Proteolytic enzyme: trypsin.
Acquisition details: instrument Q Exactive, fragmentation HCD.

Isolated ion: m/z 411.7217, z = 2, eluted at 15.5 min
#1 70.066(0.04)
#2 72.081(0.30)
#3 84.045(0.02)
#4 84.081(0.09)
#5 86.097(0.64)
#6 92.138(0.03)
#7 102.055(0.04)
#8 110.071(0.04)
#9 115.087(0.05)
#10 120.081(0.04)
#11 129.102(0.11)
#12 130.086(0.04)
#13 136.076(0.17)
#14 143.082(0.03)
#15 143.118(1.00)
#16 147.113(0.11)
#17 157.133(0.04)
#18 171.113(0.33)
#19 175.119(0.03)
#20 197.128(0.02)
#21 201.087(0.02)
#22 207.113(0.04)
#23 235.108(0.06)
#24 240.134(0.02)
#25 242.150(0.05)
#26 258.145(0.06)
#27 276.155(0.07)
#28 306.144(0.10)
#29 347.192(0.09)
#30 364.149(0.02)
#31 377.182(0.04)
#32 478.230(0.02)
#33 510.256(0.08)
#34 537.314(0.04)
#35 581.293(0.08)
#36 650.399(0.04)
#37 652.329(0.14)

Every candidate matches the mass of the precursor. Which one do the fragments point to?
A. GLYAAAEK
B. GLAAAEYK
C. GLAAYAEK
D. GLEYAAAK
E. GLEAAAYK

C: GLAAYAEK. b and y ions with a match: 5 for A, 6 for B, 8 for C, 3 for D and 3 for E.

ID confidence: secure, 99%
Peaks accounted for:
mz,ion
143.12,a2
86.10,Imm-L/I
171.11,b2
136.08,Imm-Y
652.33,y6
147.11,y1
129.10,y1-H2O
306.14,int AAY
84.08,Imm-K-NH3
347.19,y3
510.26,y4
581.29,y5
276.16,y2
235.11,int AY
258.15,y2-H2O
115.09,int AA-CO
242.15,b3
102.06,Imm-E
207.11,int AY-CO
130.09,y1-NH3
377.18,int AAYA
143.08,int AA
201.09,int AE
84.05,Imm-E-H2O
364.15,int YAE